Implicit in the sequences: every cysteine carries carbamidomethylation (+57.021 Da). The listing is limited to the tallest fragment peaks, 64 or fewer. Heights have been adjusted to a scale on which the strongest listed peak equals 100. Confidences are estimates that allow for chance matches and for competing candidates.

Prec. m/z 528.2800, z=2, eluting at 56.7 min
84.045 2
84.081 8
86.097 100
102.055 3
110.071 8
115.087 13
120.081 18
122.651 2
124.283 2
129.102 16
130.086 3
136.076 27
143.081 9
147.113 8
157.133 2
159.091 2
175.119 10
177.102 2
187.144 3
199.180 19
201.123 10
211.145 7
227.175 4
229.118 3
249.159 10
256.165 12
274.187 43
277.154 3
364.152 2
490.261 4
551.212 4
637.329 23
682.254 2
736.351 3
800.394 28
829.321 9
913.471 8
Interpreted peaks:
175.119 → y(1)
274.187 → y(2)
490.261 → y(4)
637.329 → y(5)
800.394 → y(6)
913.471 → y(7)
143.081 → b(2)
256.165 → b(3)
115.087 → a(2)
249.159 → LY-CO internal
277.154 → LY internal
364.152 → FTD internal
86.097 → imm. L/I
120.081 → imm. F
136.076 → imm. Y
ID: AALYFTDVR
Chance of being right: 0.99
Modified residues: none | Molecular formula: C49H74N12O14 | Monoisotopic mass: 1054.5447 Da | Error: +0.7 ppm | Cleavages seen: 6 of 8 | Protein match: Uncharacterized protein (DPMN_089888, A0A9D4KXN5) | Position in protein: 250-258 | Neutral mass: 1054.545 Da

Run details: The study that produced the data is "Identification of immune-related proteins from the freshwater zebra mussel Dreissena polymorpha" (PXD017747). This one is from Dreissena polymorpha. The protease here was trypsin. The experiment used Q Exactive HF as its mass spectrometer.